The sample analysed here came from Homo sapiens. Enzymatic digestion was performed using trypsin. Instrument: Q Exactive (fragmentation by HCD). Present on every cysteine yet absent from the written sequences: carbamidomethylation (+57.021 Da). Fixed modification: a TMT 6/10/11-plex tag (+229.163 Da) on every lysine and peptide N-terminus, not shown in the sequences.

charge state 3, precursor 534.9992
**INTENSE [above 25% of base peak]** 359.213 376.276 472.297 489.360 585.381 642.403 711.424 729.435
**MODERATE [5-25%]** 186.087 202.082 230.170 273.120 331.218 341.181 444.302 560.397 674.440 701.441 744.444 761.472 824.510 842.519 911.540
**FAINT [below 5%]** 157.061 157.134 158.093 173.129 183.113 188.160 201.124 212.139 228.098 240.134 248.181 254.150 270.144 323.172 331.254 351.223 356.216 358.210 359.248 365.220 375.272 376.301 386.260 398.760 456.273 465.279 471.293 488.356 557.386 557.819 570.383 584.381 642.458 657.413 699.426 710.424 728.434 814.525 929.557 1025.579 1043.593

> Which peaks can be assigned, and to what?
  376.276 y1 +K
  489.360 y2 +I
  560.397 y3 +A
  674.440 y4 +N
  761.472 y5 +S
  359.213 b1 +E
  472.297 b2 +I
  585.381 b3 +I
  642.403 b4 +G
  729.435 b5 +S
  842.519 b6 +L
  929.557 b7 +S
  1043.593 b8 +N
  359.248 y1-17
  657.413 y4-17
  744.444 y5-17
  711.424 b5-18
  824.510 b6-18
  911.540 b7-18
  1025.579 b8-18
  331.218 a1
  444.302 a2
  557.386 a3
  701.441 a5
  814.525 a6
  158.093 int. NA-28
  173.129 int. SL-28
  183.113 int. SL-18
  186.087 int. NA
  201.124 int. SL
  202.082 int. SN
  273.120 int. SNA
  230.170 cleaved tag

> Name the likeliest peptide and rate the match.
EIIGSLSNAIK
Match confidence: very high

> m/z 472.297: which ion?
At m/z 472.297: b2, corresponding to the first 2 residues (EI), charge 1+.